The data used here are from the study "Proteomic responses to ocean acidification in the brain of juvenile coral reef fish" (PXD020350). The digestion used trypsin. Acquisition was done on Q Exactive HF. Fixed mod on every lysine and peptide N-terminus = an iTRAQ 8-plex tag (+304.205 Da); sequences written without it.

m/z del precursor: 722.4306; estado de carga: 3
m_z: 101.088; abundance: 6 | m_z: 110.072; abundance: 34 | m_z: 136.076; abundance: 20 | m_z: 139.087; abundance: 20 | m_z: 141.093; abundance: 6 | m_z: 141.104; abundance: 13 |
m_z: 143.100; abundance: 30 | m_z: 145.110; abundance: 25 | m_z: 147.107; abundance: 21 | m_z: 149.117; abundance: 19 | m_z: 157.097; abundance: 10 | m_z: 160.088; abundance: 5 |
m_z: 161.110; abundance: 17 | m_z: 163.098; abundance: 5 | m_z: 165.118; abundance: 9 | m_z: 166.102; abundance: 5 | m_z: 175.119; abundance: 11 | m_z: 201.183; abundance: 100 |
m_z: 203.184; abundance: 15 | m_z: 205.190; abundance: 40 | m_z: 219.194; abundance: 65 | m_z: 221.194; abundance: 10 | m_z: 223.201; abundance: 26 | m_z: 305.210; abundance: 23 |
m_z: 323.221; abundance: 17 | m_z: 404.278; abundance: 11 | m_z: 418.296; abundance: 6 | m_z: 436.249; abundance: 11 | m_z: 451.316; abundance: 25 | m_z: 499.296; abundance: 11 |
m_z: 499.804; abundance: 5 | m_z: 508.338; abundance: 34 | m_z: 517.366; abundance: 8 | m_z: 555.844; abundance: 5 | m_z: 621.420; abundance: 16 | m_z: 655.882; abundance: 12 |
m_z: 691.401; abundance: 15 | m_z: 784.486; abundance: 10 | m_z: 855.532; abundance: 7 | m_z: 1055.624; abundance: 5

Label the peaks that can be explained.
451.316 y1 +K
508.338 y2 +G
621.420 y3 +L
784.486 y4 +Y
855.532 y5 +A
436.249 b1 +M
499.296 b3^2+ +KE
555.844 b4^2+ +I
655.882 b6^2+ +AE
691.401 b7^2+ +A
136.076 immonium Y
305.210 cleaved tag

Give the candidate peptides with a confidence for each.
#1 MKEIAEAYLGK (99%)

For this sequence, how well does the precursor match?
With a calculated m/z of 722.4304, the error comes to +0.3 ppm.

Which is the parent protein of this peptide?
Heat shock protein family A (Hsp70) member 8b (A0A3Q1EEF6), residues 127 to 137; it is shared, with other genes numbering 2.

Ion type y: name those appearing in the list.
y1, y2, y3, y4 and y5.